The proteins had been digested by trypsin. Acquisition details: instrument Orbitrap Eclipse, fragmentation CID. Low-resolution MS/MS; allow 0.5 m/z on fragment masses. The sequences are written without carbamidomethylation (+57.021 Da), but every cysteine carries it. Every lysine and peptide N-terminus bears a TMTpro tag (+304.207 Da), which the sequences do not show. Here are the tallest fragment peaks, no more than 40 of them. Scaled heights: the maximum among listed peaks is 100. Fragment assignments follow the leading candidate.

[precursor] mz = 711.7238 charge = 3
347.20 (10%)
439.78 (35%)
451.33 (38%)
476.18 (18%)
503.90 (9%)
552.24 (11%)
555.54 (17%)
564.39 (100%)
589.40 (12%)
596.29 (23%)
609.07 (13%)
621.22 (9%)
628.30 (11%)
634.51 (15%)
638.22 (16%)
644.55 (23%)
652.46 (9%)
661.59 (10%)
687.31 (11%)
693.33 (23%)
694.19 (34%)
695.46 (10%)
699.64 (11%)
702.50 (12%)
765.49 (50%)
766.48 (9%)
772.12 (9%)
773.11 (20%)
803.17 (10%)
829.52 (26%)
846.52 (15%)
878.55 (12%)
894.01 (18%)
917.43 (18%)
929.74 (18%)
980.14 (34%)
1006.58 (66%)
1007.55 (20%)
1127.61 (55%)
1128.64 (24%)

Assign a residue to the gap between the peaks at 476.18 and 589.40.
The residue matching the gap of 113.22 is leucine or isoleucine (L/I), residue mass 113.08.

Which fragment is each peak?
347.20 y(3) +ATR; 476.18 y(4) +E; 589.40 y(5) +L; 846.52 y(7) +QE; 917.43 y(8) +A; 1127.61 y(10) +PL; 564.39 y(10)(2+); 628.30 y(11)(2+) +Q; 634.51 b(3) +LES; 765.49 b(4) +M; 878.55 b(5) +L; 439.78 b(5)(2+); 1006.58 b(6) +Q; 609.07 b(8)(2+) +PL; 644.55 b(9)(2+) +A; 773.11 b(11)(2+) +QE; 894.01 b(13)(2+) +LE; 929.74 b(14)(2+) +A; 980.14 b(15)(2+) +T; 699.64 b(10)-18(2+); 829.52 b(12)(2+) or y(7)-17; 766.48 b(4) 13C; 1007.55 b(6) 13C; 1128.64 y(10) 13C

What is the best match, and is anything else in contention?
LESMLQPLAQELEATR
How sure: very strong
Also possible: -

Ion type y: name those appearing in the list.
y3, y4, y5, y7, y8, y10 and y11.

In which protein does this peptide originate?
FYVE and coiled-coil domain-containing protein 1 (FYCO1, Q9BQS8), residues 340 to 355.

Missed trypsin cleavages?
Count: 0.